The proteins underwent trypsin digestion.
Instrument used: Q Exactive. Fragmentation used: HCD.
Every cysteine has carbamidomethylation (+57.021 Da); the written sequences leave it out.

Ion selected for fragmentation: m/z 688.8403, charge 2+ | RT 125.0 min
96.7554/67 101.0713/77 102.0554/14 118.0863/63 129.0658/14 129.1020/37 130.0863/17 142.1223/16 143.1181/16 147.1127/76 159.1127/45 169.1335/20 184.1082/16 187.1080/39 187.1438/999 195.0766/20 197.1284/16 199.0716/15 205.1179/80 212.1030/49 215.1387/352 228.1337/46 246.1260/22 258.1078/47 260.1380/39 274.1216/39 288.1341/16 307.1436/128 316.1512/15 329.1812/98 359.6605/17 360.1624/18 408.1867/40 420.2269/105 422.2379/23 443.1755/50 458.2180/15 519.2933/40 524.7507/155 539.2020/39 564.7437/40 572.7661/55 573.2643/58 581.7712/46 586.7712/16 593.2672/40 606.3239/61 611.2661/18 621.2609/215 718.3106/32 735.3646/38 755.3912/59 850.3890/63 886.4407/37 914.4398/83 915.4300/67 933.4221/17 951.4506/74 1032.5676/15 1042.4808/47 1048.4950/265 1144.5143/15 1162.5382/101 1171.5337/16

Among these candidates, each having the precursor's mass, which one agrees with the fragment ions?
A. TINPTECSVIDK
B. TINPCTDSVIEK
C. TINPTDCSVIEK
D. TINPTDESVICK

D, which is TINPTDESVICK. Matches (b and y ions) = 9 for A, 8 for B, 10 for C and 14 for D.

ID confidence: almost certain
Fragment annotation: y(1)+ +K = 147.1127, y(2)+ +C = 307.1436, y(3)+ +I = 420.2269, y(4)+ +V = 519.2933, y(5)+ +S = 606.3239, y(6)+ +E = 735.3646, y(7)+ +D = 850.3890, y(8)+ +T = 951.4506, y(9)+ +P = 1048.4950, y(9)++ = 524.7507, y(10)+ +N = 1162.5382, y(10)++ = 581.7712, b(2)+ +TI = 215.1387, b(3)+ +N = 329.1812, y(1)-H2O+ = 129.1020, y(1)-NH3+ = 130.0863, y(8)-H2O+ = 933.4221, y(10)-H2O+ = 1144.5143, y(10)-H2O++ = 572.7661, y(10)-NH3++ = 573.2643, b(2)-H2O+ = 197.1284, a(2)+ = 187.1438, int(SV-CO) = 159.1127, int(NP-CO) = 184.1082, int(SV) = 187.1080, int(NP) = 212.1030, int(IN) = 228.1337, int(IC-CO) = 246.1260, int(IC) = 274.1216, int(ESV) = 316.1512, int(PTDE) = 443.1755, immonium E = 102.0554